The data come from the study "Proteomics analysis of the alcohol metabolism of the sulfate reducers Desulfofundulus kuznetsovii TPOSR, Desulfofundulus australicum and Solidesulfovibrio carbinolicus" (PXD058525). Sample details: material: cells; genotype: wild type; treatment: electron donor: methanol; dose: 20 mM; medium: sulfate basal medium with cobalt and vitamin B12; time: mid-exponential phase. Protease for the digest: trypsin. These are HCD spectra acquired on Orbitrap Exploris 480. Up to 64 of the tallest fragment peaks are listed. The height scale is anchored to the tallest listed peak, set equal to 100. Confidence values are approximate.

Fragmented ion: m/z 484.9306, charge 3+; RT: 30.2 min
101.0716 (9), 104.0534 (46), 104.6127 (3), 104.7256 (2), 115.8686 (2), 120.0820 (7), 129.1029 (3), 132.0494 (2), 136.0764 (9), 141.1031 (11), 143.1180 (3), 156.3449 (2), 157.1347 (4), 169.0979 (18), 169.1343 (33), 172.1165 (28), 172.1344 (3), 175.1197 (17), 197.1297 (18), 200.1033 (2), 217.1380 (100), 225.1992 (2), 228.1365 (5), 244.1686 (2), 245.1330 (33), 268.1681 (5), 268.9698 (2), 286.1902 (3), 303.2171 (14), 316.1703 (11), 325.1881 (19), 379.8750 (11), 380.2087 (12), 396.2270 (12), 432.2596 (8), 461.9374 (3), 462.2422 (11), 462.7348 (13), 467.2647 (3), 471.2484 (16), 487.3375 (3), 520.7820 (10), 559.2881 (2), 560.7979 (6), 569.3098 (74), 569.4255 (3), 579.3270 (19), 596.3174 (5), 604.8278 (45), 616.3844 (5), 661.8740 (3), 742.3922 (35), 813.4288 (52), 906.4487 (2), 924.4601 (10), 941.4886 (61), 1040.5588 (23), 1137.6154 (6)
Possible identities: {"MLAPVQAYFEKR": "99%"}
Chemical formula: C67H105N17O17S; Calculated mass: 1451.7595 Da; Mass error: +7.2 ppm; Intensity explained: 91%; Bonds covered: 10 of 11; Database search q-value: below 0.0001; Measured neutral mass: 1451.770 Da; Order not shown by the fragments: M1-L2
Annotation:
217.14 a2
569.31 y9 2+
941.49 y7
813.43 y6
104.05 immonium M
604.83 y10 2+
742.39 y5
169.13 int(PV-CO)
245.13 b2
1040.56 y8
579.33 y4
325.19 int(PVQ)
169.10 int(AP)
197.13 int(PV)
175.12 y1
471.25 y7 2+
303.22 y2
462.73 y7-NH3 2+
396.23 int(APVQ)
380.21 y9 3+ M+1
379.88 y9 3+
462.24 y7-H2O 2+
141.10 int(AP-CO)
316.17 b3
520.78 y8 2+
924.46 y7-NH3
101.07 immonium Q
136.08 immonium Y
432.26 y3
120.08 immonium F
1137.62 y9
560.80 y9-NH3 2+
596.32 y10-NH3 2+
268.17 int(APV)
228.14 int(VQ)
286.19 y2-NH3
200.10 int(QA)
559.29 int(PVQAY)